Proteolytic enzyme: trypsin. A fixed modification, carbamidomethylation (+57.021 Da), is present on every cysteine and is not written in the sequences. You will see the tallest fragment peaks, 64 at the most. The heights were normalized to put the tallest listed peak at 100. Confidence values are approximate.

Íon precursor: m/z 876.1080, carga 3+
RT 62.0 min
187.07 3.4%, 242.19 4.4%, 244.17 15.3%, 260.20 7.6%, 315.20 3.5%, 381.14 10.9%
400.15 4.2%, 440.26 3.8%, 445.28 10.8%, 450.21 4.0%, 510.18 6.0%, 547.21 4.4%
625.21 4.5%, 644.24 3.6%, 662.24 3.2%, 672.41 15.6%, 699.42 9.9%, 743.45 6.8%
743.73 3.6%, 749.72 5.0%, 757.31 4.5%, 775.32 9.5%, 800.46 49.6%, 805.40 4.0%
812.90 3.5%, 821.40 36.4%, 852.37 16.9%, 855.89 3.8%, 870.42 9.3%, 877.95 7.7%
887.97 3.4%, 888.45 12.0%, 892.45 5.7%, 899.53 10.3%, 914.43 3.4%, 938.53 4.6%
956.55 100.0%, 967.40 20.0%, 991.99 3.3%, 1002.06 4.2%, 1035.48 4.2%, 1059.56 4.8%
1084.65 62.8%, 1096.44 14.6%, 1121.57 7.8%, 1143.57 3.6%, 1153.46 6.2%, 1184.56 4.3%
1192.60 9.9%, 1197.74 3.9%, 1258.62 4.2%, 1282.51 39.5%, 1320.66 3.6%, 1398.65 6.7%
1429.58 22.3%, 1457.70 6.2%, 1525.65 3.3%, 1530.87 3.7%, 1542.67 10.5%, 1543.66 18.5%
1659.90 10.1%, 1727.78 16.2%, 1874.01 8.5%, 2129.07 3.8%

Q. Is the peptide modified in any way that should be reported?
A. Yes, record cyclisation to pyroglutamate on the N-terminus.

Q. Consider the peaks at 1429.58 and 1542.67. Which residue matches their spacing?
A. Gap: 113.09 | Match: leucine or isoleucine (L/I) | Residue mass: 113.08

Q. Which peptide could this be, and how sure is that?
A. (-17.03)-QPGDEDKVDEGEFIKGVGAGGIGQIK
Reliability: secure, 99%

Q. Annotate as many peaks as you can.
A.
int. EG: 187.07
y2-H2O: 242.19
y2: 260.20
b4: 381.14
y4: 445.28
b5: 510.18
b6: 625.21
y7: 672.41
y8: 743.45
y9: 800.46
b8: 852.37
b16-NH3++: 855.89
precursor-NH3+++: 870.42
y18++: 887.97
y10: 899.53
y11: 956.55
b9: 967.40
y12: 1084.65
b10: 1096.44
b11: 1153.46
y13: 1197.74
b12: 1282.51
b13: 1429.58
b14-NH3: 1525.65
y16: 1530.87
b14: 1542.67
y17: 1659.90
b16: 1727.78
y19: 1874.01

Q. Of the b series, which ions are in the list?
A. b4, b5, b6, b8, b9, b10, b11, b12, b13, b14 and b16.

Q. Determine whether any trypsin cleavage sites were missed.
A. 2 found, after K7 and K15.

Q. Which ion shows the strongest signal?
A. That peak, m/z 956.55, is y11: the last 11 residues (GVGAGGIGQIK), charge 1+.